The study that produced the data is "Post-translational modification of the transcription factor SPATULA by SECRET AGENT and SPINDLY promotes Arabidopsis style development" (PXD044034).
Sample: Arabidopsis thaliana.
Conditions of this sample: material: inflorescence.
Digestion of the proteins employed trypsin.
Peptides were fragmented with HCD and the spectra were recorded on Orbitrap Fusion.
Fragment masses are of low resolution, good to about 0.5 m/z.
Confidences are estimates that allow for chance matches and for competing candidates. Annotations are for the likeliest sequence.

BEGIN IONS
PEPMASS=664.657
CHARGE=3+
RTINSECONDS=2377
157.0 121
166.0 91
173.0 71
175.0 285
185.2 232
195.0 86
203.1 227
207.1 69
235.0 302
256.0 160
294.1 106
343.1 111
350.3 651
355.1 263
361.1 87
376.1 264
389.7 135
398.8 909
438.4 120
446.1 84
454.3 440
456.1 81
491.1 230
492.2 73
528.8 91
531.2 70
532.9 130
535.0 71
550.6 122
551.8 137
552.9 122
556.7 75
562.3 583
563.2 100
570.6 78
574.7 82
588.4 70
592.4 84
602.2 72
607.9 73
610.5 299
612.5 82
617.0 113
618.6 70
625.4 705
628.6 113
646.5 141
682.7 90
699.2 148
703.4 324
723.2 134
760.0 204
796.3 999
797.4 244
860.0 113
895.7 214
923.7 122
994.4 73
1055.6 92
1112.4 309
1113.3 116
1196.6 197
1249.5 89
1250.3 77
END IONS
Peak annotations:
* 175.0 = y1+ +R
* 376.1 = y3+ +NS
* 491.1 = y4+ +D
* 562.3 = y5+ +A
* 699.2 = y6+ +H
* 350.3 = y6++
* 796.3 = y7+ +P
* 398.8 = y7++
* 1112.4 = y11+
* 556.7 = y11++
* 1249.5 = y12+ +H
* 625.4 = y12++
* 703.4 = y14++ +GV
* 760.0 = y15++ +I
* 860.0 = y17++ +SL
* 895.7 = y18++ +A
* 203.1 = b2+ +TT
* 361.1 = b4+ +AS
* 1196.6 = b13+
* 157.0 = y1-H2O+
* 256.0 = b3-H2O+
* 343.1 = b4-H2O+
* 446.1 = a5+
* 456.1 = y8++ or b5-H2O+
* 492.2 = y4+ isotope
* 563.2 = y5+ isotope
* 797.4 = y7+ isotope
* 1113.3 = y11+ isotope
* 1250.3 = y12+ isotope
Putative peptide: TTASLIGVHGSGDPHADNSR 99%
Calculated mass: 1990.9457 Da
Bonds covered: 13 of 19
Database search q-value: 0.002